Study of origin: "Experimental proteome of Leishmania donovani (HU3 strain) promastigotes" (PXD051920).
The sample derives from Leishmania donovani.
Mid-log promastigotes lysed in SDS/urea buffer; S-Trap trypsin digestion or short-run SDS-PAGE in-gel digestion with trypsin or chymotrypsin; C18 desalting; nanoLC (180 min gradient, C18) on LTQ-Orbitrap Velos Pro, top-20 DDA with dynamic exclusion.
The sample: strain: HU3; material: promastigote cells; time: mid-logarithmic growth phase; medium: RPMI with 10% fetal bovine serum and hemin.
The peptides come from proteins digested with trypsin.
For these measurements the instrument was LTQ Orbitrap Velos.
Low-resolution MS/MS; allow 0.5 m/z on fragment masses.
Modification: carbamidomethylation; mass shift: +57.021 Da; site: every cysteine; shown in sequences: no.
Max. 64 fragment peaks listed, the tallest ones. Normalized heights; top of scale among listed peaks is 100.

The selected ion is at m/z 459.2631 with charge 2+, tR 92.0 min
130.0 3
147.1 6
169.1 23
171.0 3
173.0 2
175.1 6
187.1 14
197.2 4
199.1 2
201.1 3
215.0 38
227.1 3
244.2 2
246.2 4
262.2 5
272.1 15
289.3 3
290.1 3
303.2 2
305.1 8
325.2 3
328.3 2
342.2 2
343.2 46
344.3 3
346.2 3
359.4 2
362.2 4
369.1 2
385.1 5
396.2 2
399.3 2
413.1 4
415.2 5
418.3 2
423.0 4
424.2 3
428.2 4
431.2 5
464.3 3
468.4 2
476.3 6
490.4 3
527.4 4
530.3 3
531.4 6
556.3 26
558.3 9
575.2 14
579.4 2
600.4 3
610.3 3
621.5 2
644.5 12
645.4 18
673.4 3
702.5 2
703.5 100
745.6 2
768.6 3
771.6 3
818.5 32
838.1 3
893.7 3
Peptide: VDFNVPVK 99%
Formula: C43H68N10O12 | Precursor error: +10.7 ppm | Matched intensity: 59% | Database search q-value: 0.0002
Marked peaks: 147.1 y1+ +K | 246.2 y2+ +V | 343.2 y3+ +P | 556.3 y5+ +NV | 703.5 y6+ +F | 818.5 y7+ +D | 215.0 b2+ +VD | 362.2 b3+ +F | 476.3 b4+ +N | 575.2 b5+ +V | 325.2 y3-H2O+ | 197.2 b2-H2O+ | 558.3 b5-NH3+ | 187.1 a2+